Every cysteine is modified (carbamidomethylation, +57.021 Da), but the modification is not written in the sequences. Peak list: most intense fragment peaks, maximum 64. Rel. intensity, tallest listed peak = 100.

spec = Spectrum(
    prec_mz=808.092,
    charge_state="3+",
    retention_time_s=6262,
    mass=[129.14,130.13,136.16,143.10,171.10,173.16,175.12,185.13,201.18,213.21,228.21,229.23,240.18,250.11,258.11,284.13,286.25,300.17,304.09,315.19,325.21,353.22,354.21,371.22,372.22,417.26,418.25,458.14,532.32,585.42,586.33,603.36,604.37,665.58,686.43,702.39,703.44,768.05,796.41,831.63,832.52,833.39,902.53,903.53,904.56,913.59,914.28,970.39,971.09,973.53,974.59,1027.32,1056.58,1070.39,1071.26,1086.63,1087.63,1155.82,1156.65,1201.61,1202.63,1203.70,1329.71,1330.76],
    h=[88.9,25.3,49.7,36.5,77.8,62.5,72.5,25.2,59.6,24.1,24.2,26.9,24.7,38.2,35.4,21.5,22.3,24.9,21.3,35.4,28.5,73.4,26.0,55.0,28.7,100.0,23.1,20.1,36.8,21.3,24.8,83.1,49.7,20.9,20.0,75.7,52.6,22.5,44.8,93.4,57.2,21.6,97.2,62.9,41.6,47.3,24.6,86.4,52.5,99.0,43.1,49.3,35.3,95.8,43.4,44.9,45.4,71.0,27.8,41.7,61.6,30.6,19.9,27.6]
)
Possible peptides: {"IGLSINYAGGFKDIAAEVADLER": 0.99}
Modifications: none
Intensity explained: 53%
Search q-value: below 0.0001
Organism: Mycolicibacterium smegmatis
Neutral mass: 2421.254 Da
Identified fragments:
y1 175.12
y2 304.09
y3 417.26
y4 532.32
y5 603.36
y6 702.39
y8 902.53
y9 973.53
y10 1086.63
y11 1201.61
y12 1329.71
y12++ 665.58
y16++ 831.63
y18++ 970.39
y20++ 1070.39
b2 171.10
b3 284.13
b4 371.22
y2-H2O 286.25
y5-H2O 585.42
y5-NH3 586.33
b4-H2O 353.22
a2 143.10
b16++ or y15++ 796.41
imm. Y 136.16
y3 13C 418.25
y8 13C 903.53
y9 13C 974.59

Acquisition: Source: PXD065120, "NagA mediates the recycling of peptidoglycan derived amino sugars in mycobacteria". Species sampled: Mycolicibacterium smegmatis. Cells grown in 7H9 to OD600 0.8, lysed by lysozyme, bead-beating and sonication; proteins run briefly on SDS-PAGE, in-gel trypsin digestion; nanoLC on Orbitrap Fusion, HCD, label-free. Conditions of this sample: material: whole cells; medium: Middlebrook 7H9; time: mid-exponential phase (OD600 0.8); genotype: wild type. The proteins had been digested by trypsin. The spectra were recorded on Orbitrap Fusion. The fragment scans are low resolution (about ±0.5 m/z).